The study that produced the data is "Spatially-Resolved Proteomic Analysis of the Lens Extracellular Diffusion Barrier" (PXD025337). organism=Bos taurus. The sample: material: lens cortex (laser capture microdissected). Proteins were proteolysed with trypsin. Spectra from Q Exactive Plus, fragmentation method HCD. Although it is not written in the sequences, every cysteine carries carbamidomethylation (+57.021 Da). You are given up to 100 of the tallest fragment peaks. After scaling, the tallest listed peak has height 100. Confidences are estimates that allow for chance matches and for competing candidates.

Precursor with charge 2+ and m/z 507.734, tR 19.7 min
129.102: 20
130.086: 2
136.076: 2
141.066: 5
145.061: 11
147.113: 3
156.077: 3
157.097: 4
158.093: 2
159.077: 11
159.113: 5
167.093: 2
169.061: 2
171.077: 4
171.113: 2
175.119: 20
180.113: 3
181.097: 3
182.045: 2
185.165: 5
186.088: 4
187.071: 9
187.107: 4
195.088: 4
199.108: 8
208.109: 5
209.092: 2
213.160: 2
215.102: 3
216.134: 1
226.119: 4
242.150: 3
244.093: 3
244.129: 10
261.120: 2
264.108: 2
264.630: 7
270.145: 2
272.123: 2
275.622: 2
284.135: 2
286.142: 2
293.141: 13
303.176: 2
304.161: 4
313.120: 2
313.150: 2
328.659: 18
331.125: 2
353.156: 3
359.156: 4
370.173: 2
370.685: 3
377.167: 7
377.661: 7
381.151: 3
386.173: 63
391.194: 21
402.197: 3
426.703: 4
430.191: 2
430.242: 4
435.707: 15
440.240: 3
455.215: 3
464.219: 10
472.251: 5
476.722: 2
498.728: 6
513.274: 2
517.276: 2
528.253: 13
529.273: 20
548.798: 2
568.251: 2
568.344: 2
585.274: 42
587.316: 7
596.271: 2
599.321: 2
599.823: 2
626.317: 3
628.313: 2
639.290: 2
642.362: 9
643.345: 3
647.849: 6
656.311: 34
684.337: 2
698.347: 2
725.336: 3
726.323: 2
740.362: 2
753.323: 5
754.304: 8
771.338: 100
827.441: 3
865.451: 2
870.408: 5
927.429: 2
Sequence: SGVDAGHSER
Estimated confidence: firm
Could also be: none
Modifications: none | Elemental formula: C39H63N15O17 | Share of listed intensity explained: 73% | Protein: Alpha-crystallin A chain (CRYAA, P02470) | Residues: 148-157 | Organism: Bos taurus | Neutral mass: 1013.453 Da
Assignments:
* 175.119 = y1
* 304.161 = y2
* 391.194 = y3
* 528.253 = y4
* 585.274 = y5
* 293.141 = y5++
* 656.311 = y6
* 328.659 = y6++
* 771.338 = y7
* 386.173 = y7++
* 870.408 = y8
* 435.707 = y8++
* 927.429 = y9
* 464.219 = y9++
* 145.061 = b2
* 244.129 = b3
* 359.156 = b4
* 430.191 = b5
* 158.093 = y1-NH3
* 568.251 = y5-NH3
* 284.135 = y5-H2O++
* 639.290 = y6-NH3
* 753.323 = y7-H2O
* 377.167 = y7-H2O++
* 377.661 = y7-NH3++
* 426.703 = y8-H2O++
* 455.215 = y9-H2O++
* 226.119 = b3-H2O
* 216.134 = a3
* 402.197 = a5
* 498.728 = precursor-H2O++
* 129.102 = internal GV-CO
* 157.097 = internal GV
* 159.077 = internal DA-CO
* 167.093 = internal GH-CO
* 187.071 = internal DA
* 187.107 = internal VD-CO
* 195.088 = internal GH
* 215.102 = internal VD
* 244.093 = internal DAG
* 272.123 = internal GVD
* 286.142 = internal VDA
* 353.156 = internal AGHS
* 381.151 = internal DAGH